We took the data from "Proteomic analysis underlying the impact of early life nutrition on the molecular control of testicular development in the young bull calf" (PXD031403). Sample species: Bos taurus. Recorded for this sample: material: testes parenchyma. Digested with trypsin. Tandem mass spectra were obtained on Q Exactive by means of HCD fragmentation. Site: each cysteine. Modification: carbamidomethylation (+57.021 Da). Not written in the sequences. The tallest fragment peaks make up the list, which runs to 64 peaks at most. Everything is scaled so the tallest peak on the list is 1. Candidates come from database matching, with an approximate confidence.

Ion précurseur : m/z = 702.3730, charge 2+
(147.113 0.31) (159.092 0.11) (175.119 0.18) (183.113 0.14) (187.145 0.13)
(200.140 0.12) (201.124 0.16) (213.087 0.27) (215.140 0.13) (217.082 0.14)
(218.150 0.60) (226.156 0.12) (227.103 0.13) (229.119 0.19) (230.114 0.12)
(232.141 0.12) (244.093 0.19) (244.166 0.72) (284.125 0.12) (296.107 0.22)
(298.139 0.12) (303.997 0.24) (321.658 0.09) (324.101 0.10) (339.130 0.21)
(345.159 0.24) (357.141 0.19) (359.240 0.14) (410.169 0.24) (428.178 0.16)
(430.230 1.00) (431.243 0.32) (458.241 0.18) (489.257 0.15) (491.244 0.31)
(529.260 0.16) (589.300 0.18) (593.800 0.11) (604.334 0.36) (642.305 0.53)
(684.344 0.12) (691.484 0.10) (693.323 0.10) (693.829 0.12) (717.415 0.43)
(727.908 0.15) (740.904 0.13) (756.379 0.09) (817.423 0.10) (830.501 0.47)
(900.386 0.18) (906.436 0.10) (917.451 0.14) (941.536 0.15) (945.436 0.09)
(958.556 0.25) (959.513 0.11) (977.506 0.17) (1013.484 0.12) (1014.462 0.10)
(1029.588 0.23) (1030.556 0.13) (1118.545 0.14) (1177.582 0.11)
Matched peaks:
| m/z | ion |
|---|---|
| 147.113 | y1 +K |
| 491.244 | y4 +NTE |
| 604.334 | y5 +I |
| 717.415 | y6 +I |
| 830.501 | y7 +L |
| 958.556 | y8 +Q |
| 1029.588 | y9 +A |
| 941.536 | y8-NH3 |
| 357.141 | b4-H2O |
| 428.178 | b5-H2O |
Call: EGSTAQLIINTEK
Assignment confidence: very strong
Modifications: none
Molecular formula: C59H102N16O23
Theoretical neutral mass: 1402.7304 Da
Error: +0.8 ppm
Bond coverage: 7 of 12
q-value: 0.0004
Organism: Bos taurus
Precursor neutral mass: 1402.731 Da
Residues the ladder does not order: E1-T4, N10-E12